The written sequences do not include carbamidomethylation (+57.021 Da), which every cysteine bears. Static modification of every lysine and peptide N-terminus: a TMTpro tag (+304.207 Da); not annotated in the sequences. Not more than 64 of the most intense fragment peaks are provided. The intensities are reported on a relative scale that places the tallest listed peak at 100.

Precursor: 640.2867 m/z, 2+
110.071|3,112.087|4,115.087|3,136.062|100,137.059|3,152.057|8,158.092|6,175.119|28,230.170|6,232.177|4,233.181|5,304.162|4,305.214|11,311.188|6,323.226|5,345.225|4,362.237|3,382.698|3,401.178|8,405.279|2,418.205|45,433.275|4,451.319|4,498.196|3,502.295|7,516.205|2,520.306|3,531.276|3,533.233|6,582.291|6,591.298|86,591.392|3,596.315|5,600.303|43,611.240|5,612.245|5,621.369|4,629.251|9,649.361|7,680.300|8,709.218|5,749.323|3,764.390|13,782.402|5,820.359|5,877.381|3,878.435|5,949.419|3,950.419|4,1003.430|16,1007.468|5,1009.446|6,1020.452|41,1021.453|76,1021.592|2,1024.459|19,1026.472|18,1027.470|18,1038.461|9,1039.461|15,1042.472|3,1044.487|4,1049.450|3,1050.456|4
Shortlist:
* GAS[Phospho]FDNER, 99%
Molecular formula: C44[13C]7H80N13[15N]2O21P | Theoretical neutral mass: 1278.5566 Da | Precursor error: +1.7 ppm | Bonds covered: 7 of 7 | Measured neutral mass: 1278.559 Da | Specificity: one end was not made by the enzyme | Order taken from the database: none
What each peak is: imm R-NH3 (112.087); y1-NH3 (158.092); y1 (175.119); y2 (304.162); intact tag (305.214); b1 (362.237); y3-NH3 (401.178); a2 (405.279); y3 (418.205); b2 (433.275); b3-H3PO4 (502.295); y4-NH3 (516.205); y4 (533.233); precursor-H3PO4++ (591.298); b4-H3PO4 (649.361); y5 (680.300); y6-H3PO4 (749.323); b5-H3PO4 (764.390); y7-H3PO4 (820.359); b6-H3PO4 (878.435)

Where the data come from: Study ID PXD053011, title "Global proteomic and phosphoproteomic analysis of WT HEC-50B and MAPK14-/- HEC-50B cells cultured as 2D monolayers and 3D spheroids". organism=Homo sapiens. The sample: strain: HEC-50B; material: cells; time: 12 days culture; extract: phosphopeptides (Fe-NTA enrichment); mixed conditions: wild type and MAPK14 knockout, 2D monolayer and 3D spheroid; fraction: 3. Digestion enzyme: trypsin. Setup: Orbitrap Exploris 480, HCD.